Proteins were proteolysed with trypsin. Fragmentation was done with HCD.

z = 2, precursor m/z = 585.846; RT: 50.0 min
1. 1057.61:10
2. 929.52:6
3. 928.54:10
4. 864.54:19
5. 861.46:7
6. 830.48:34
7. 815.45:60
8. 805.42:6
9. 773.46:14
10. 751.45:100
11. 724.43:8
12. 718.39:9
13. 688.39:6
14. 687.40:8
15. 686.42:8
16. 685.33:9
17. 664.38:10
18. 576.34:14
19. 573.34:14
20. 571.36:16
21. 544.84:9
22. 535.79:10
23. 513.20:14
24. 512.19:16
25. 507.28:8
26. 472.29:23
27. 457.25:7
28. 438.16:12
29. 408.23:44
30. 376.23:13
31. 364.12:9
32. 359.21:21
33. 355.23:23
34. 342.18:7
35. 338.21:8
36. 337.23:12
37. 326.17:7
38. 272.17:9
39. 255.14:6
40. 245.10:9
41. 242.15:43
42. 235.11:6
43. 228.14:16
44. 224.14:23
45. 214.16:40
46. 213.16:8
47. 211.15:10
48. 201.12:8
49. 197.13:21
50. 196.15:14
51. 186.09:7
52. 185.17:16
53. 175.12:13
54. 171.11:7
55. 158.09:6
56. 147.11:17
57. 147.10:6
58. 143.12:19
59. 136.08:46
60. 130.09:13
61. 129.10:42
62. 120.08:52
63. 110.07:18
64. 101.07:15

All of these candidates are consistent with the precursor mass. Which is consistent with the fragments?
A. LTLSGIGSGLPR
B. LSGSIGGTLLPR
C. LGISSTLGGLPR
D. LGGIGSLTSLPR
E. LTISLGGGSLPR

Which one? D, LGGIGSLTSLPR. Matching the b and y ions to the spectrum gives 3 for A, 4 for B, 4 for C, 10 for D and 4 for E.

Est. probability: 90%
Peak identities: 175.12 -> y1 | 272.17 -> y2 | 472.29 -> y4 | 573.34 -> y5 | 686.42 -> y6 | 773.46 -> y7 | 830.48 -> y8 | 1057.61 -> y11 | 171.11 -> b2 | 228.14 -> b3 | 158.09 -> y1-NH3 | 255.14 -> y2-NH3 | 143.12 -> a2
Probably mixed in: QLLPM[Oxidation]VLPSR/2 at m/z 585.34, with 242.15 -> b2 | 355.23 -> b3 | 359.21 -> y3 | 571.36 -> y5 | 718.39 -> y6 | 815.45 -> y7